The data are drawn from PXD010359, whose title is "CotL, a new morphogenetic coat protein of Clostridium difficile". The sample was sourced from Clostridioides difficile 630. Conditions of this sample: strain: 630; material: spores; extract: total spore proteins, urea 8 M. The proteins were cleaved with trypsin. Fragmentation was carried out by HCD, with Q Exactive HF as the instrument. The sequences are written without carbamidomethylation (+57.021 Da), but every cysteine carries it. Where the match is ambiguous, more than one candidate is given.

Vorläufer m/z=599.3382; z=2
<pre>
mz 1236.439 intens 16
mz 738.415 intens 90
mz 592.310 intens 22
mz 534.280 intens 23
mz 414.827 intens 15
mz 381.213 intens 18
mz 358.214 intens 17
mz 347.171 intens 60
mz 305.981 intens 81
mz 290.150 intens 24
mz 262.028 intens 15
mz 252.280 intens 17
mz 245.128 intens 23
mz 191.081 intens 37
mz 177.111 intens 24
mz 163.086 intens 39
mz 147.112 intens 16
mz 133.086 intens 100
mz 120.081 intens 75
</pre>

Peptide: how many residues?
The peptide has 10 residues.

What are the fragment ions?
imm F at 120.081, y1 at 147.112, a1 at 163.086, b1 at 191.081, int PF at 245.128, b2 at 290.150, b3 at 347.171, int IPF at 358.214, y3 at 381.213, int PFIYA at 592.310, y6 at 738.415

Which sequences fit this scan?
(+43.01)-FVGIPFIYAK
Confidence: strong, 90%

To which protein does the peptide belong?
Hydrolase, HAD superfamily, subfamily IA (CD630_25730, Q182R1), residues 174 to 183.

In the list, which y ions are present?
y1, y3 and y6.

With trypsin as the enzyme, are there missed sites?
No missed sites.

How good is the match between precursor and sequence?
Using the theoretical m/z of 599.3370, one obtains an error of +2.1 ppm.